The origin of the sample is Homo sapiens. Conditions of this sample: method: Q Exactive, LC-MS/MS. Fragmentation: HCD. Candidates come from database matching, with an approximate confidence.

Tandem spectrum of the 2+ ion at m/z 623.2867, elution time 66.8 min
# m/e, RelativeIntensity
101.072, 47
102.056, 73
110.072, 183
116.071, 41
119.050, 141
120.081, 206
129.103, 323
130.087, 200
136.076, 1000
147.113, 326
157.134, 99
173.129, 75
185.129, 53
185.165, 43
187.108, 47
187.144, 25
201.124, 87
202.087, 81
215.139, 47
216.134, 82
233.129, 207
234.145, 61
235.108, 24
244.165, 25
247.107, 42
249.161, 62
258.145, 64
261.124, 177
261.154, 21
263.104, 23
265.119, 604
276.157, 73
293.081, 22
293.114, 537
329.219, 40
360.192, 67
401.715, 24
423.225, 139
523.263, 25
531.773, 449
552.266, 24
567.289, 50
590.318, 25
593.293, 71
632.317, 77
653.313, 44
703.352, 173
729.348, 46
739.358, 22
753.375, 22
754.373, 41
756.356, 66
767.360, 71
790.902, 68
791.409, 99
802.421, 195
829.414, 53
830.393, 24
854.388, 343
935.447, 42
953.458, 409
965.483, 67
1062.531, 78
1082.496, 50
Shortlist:
1. YEVSNTEFEK (0.99)
Modified residues: none
Chemical formula: C55H80N12O21
Calculated monoisotopic mass: 1244.5561 Da
Precursor error: +2.2 ppm
Intensity explained: 57%
Bond coverage: 9 of 9
Protein: Formylglycine-generating enzyme (SUMF1, Q8NBK3)
Location: 129-138
Organism: Homo sapiens
Precursor neutral mass: 1244.559 Da
Residues the ladder does not order: none
Peak assignments:
* 147.113 = y1
* 276.157 = y2
* 423.225 = y3
* 552.266 = y4
* 653.313 = y5
* 767.360 = y6
* 854.388 = y7
* 953.458 = y8
* 1082.496 = y9
* 293.114 = b2
* 129.103 = y1-H2O
* 130.087 = y1-NH3
* 258.145 = y2-H2O
* 935.447 = y8-H2O
* 265.119 = a2
* 187.108 = int VS
* 102.056 = imm. E
* 120.081 = imm. F
* 136.076 = imm. Y